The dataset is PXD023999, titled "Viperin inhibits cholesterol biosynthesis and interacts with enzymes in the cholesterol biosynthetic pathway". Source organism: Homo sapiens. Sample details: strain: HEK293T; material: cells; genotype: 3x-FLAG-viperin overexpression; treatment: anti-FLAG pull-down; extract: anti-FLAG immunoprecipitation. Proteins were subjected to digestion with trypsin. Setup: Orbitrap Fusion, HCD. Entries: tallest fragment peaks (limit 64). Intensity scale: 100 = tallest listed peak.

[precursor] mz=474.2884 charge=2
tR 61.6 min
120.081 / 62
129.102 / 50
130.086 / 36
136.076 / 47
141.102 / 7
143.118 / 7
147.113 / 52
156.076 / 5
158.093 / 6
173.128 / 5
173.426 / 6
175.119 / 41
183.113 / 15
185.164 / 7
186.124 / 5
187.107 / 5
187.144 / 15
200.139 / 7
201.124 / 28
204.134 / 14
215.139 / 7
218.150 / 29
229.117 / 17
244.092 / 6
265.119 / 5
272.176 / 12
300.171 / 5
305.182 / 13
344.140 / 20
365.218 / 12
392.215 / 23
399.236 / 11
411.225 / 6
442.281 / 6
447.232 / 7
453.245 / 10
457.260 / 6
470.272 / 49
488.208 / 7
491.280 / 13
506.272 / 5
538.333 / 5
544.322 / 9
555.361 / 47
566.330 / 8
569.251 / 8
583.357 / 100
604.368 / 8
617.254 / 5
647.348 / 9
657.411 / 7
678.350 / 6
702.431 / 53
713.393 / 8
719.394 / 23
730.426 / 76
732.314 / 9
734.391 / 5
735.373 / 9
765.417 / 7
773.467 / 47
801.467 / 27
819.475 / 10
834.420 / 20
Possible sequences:
  RIEAIFAK 0.99
Chemical formula: C44H74N12O11; Calculated mass: 946.5600 Da; Matched intensity: 60%; Bond coverage: 5 of 7; Protein match: Calmodulin-regulated spectrin-associated protein 3 (CAMSAP3, Q9P1Y5); Position in protein: 620-627; Protein's organism: Homo sapiens; Neutral mass: 946.562 Da; Stretches of unproven order: R1-E3
Fragment annotation: 120.081 -> imm(F) | 129.102 -> y1-H2O+ | 130.086 -> y1-NH3+ | 147.113 -> y1+ | 200.139 -> y2-H2O+ | 201.124 -> y2-NH3+ | 218.150 -> y2+ | 365.218 -> y3+ | 399.236 -> b3+ | 442.281 -> a4+ | 453.245 -> b4-NH3+ | 470.272 -> b4+ | 555.361 -> a5+ | 566.330 -> b5-NH3+ | 583.357 -> b5+ | 702.431 -> a6+ | 713.393 -> b6-NH3+ | 730.426 -> b6+ | 773.467 -> a7+ | 801.467 -> b7+